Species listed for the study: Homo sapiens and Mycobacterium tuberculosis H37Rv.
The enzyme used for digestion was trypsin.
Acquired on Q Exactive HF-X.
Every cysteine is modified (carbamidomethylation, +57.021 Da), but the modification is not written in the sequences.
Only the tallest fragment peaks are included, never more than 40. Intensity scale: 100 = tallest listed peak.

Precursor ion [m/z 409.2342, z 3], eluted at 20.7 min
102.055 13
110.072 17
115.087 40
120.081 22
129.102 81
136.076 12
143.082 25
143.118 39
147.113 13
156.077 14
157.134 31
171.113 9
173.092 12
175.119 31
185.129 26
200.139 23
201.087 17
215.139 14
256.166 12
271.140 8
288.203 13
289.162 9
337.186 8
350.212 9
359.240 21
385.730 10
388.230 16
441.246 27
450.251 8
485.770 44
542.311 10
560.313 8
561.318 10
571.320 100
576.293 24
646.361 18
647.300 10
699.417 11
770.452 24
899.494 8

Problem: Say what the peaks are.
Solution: [(102.055, "E immonium"), (115.087, "a(2)"), (143.082, "b(2)"), (157.134, "int. AL-CO"), (173.092, "int. AE-CO"), (175.119, "y(1)"), (185.129, "int. AL"), (200.139, "int. AK"), (201.087, "int. AE"), (256.166, "b(3)"), (350.212, "y(6) 2+"), (359.240, "y(3)"), (385.730, "y(7) 2+"), (441.246, "y(8)-H2O 2+"), (450.251, "y(8) 2+"), (485.770, "y(9) 2+"), (542.311, "y(10) 2+"), (571.320, "y(5)"), (699.417, "y(6)"), (770.452, "y(7)"), (899.494, "y(8)")]

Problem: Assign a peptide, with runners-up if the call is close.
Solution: AALAEAKPDIAR
Match confidence: 99%

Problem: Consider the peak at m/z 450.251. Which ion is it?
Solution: The ion y(8) 2+ accounts for m/z 450.251: the last 8 residues (EAKPDIAR), charge 2+.